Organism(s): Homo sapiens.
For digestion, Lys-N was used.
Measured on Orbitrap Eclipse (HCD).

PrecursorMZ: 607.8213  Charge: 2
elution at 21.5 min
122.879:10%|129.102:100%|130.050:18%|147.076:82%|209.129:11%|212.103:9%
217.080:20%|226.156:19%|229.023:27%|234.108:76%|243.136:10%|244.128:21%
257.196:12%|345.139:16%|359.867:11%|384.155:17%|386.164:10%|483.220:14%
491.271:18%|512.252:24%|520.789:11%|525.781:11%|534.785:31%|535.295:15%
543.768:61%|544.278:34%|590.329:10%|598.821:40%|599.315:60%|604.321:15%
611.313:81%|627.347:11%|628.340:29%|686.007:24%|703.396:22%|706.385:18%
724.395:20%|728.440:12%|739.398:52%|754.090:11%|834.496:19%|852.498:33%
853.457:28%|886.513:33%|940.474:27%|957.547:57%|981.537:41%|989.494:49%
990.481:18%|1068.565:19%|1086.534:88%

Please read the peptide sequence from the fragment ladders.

Precursor neutral mass is 1213.628 Da (m/z 607.8213, charge state 2+).

Start at 19.018 (water plus a proton) and follow the y series from the C-terminus:
y1 147.076: +128.058 = Q
y2 234.108: +87.032 = S
y? 604.321: +370.213 = a gap, left open
y? 703.396: +99.075 = V
y? 989.494: +286.098 = a gap, left open
y? 1086.534: +97.040 = P
Remaining mass between the last y ion and MH+: 128.10 = K

Stepping through the b ions from the N-terminus, beginning from a proton (1.007):
b2 226.156: +225.149 = a gap, perhaps K + P
b? 512.252: +286.096 = a gap, left open
b? 611.313: +99.061 = V
b? 739.398: +128.085 = K
b? 852.498: +113.100 = L/I
b? 981.537: +129.039 = E
b? 1068.565: +87.028 = S
Spacing between the final b ion and MH+ minus water: 128.06 = Q

Together the steps give KP[286.096]VKLESQ, with each open stretch written as its mass. L stands for leucine or isoleucine, which have the same mass.

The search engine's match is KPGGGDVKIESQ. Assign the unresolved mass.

286.096: GGGD, 286.091 by calculation
Whole peptide: calculated 1213.630 Da, measured 1213.628.

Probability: 99%
Fragment matches: y1 at 147.08; y2 at 234.11; y5 at 604.32; y6 at 703.40; y10 at 989.49; y11 at 1086.53; y11(2+) at 543.77; b2 at 226.16; b6 at 512.25; b7 at 611.31; b8 at 739.40; b9 at 852.50; b10 at 981.54; b10(2+) at 491.27; b11 at 1068.57; b11(2+) at 534.79; y1-NH3 at 130.05; y2-NH3 at 217.08; y3-H2O at 345.14; b2-NH3 at 209.13; b9-H2O at 834.50; b11-H2O(2+) at 525.78; parent-H2O(2+) at 598.82; parent-NH3(2+) at 599.32; internal PGG at 212.10; internal PGGGDV at 483.22